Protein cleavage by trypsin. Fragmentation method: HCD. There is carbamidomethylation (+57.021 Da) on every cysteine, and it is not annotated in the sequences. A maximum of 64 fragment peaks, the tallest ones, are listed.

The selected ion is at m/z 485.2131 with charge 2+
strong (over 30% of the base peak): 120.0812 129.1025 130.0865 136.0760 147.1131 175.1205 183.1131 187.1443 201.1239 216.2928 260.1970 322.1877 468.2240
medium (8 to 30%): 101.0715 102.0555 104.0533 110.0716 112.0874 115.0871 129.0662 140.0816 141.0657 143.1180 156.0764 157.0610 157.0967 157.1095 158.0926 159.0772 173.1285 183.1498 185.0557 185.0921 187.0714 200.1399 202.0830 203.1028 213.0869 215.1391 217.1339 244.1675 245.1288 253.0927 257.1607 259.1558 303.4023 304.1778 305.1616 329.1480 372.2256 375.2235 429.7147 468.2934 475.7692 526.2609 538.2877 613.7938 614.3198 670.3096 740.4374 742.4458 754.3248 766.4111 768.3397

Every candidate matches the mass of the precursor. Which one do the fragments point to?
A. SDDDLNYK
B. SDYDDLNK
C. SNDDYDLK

Option C. In terms of matched b and y ions, the counts are 1 for A, 1 for B and 6 for C.

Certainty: 98%
Fragment annotation: 129.10 -> y1-H2O; 136.08 -> Imm-Y; 147.11 -> y1; 130.09 -> y1-NH3; 260.20 -> y2; 202.08 -> b2; 768.34 -> y6; 538.29 -> y4; 185.06 -> b2-NH3; 375.22 -> y3